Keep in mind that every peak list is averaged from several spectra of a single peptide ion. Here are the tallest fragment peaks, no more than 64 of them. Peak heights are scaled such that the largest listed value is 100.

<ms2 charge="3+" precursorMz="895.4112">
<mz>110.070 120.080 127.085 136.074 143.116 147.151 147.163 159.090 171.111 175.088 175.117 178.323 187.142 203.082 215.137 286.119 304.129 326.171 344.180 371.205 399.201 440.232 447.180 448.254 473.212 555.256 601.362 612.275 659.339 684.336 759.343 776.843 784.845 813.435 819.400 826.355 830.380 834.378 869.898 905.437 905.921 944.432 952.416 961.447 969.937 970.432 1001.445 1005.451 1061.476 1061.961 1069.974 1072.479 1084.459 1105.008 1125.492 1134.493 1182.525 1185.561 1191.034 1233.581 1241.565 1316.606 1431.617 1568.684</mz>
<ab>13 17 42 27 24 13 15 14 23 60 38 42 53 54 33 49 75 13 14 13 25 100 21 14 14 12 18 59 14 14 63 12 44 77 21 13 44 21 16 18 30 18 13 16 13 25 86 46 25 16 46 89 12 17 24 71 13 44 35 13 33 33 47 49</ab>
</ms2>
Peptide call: AMTLEEAEAAVHDMLAGNAFGDAGHR [confident, 99%]
Elemental formula: C112H174N34O39S2
Protein match: Phosphoribosylamine--glycine ligase (purD, P15640)
Matched peaks:
110.07  immonium H
120.08  immonium F
143.12  int(AV-CO)
171.11  int(AV)
175.09  a2
175.12  y1
187.14  int(TL-CO)
203.08  b2
215.14  int(TL)
286.12  b3-H2O
304.13  b3
326.17  int(TLE-H2O)
344.18  int(TLE)
399.20  b4-H2O
440.23  y4
473.21  int(TLEE)
555.26  y5
612.28  y6
759.34  y7
784.85  y15²⁺
830.38  y8
834.38  y16²⁺
869.90  y17²⁺
969.94  y19²⁺
970.43  y19²⁺+i
1001.45  y10
1005.45  y20²⁺
1069.97  y21²⁺
1072.48  y11
1125.49  y22-H2O²⁺
1134.49  y22²⁺
1182.53  y23-NH3²⁺
1185.56  y12
1191.03  y23²⁺
1241.57  y24²⁺
1316.61  y13
1431.62  y14
1568.68  y15

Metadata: The sample originates from Escherichia coli. How were the ions fragmented? By HCD.